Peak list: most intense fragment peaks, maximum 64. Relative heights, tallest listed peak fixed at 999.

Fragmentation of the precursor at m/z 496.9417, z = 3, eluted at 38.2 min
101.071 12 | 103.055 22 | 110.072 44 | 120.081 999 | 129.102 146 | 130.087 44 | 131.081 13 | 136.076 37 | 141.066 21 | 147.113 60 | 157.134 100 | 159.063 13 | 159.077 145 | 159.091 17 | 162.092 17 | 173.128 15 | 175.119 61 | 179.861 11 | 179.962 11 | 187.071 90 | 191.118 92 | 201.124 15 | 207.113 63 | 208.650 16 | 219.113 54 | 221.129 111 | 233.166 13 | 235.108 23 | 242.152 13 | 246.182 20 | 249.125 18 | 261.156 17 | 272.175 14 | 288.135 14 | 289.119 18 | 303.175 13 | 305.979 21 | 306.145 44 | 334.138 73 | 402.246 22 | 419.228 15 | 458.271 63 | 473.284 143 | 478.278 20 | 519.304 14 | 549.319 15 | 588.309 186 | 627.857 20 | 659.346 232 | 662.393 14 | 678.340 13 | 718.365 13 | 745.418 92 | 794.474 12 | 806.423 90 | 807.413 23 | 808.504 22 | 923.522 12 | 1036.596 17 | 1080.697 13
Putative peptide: FSAFLEKEYKVK - 0.99
Mass error: +0.6 ppm | Share of listed intensity explained: 52% | Protein match: Glycogen phosphorylase, brain form (PYGB, P11216) | Precursor neutral mass: 1487.803 Da
Assigned peaks: 147.113: y1+; 246.182: y2+; 794.474: y6+; 923.522: y7+; 1036.596: y8+; 627.857: y10++; 235.108: b2+; 306.145: b3+; 129.102: y1-H2O+; 130.087: y1-NH3+; 288.135: b3-H2O+; 207.113: a2+; 131.081: internal SA-CO; 141.066: internal SA-H2O; 159.077: internal SA; 191.118: internal AF-CO; 219.113: internal AF; 419.228: internal SAFL; 120.081: imm. F; 136.076: imm. Y

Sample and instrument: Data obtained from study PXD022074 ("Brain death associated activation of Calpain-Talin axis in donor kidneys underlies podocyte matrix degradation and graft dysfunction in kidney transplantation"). The sample under study is from Homo sapiens. Sample details: run type: fraction series; material: kidney cortex biopsy, pooled; fraction: gel slice 08. Proteins were cut into peptides with trypsin. Run on Q Exactive HF.